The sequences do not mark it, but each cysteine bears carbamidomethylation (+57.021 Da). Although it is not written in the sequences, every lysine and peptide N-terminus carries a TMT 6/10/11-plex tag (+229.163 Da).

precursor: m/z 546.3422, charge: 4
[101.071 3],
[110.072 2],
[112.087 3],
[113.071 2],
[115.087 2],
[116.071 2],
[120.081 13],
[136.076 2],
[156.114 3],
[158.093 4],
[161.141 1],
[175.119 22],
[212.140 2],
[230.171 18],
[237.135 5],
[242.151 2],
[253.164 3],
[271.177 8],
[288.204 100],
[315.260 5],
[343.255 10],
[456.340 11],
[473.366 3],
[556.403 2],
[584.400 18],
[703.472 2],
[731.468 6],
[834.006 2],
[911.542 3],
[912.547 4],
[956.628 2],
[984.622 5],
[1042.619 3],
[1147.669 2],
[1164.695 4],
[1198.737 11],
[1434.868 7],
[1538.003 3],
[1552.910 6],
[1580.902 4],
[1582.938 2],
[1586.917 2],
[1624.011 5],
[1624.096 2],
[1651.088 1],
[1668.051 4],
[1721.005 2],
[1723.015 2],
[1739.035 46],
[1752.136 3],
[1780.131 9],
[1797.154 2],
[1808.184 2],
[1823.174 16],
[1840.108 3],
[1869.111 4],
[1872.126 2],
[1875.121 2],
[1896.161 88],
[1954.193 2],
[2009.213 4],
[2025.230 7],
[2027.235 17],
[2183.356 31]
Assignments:
ion	m/z
y1 +R	175.12
y2 +L	288.20
y8	1198.74
y13	1840.11
b1 +I	343.26
b2 +L	456.34
b3 +Q	584.40
b4 +F	731.47
b6 +PR	984.62
b9 +PVK	1538.00
b10 +L	1651.09
b11 +E	1780.13
y1-NH3	158.09
y2-NH3	271.18
y10-NH3	1434.87
a1	315.26
a3	556.40
a4	703.47
a6	956.63
a11	1752.14
LQ internal	242.15
PVKLED internal	911.54
immonium Q	101.07
immonium R-NH3	112.09
immonium F	120.08
intact tag	230.17
Proposed sequence: ILQFPRPVKLEDLR
Match confidence: firm
Modified residues: only the fixed ones | Formula: C96[13C]8H174N24[15N]2O24 | Theoretical neutral mass: 2181.3403 Da | Intensity explained: 48% | Cleavages seen: 10 of 13 | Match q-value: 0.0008 | From protein: Mitogen-activated protein kinase kinase kinase 2 (MAP3K2, Q9Y2U5) | Position in protein: 56-69 | Measured neutral mass: 2181.340 Da | Order not fixed by the main ion series: P5-R6, P7-K9

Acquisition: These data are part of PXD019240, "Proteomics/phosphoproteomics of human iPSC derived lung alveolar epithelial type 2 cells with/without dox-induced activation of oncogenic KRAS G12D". Derived from Homo sapiens. Sample conditions: strain: iPSC line with NKX2-1 GFP and SFTPC tdTomato reporters; material: iPSC-derived alveolar epithelial type 2 cells; genotype: doxycycline-inducible KRAS G12D in AAVS1; extract: whole proteome; tmt mix: doxycycline vs vehicle. Proteins were digested with trypsin. Spectra from Q Exactive HF-X. Fragment peaks have been charge-reduced to 1+ wherever their charge could be determined.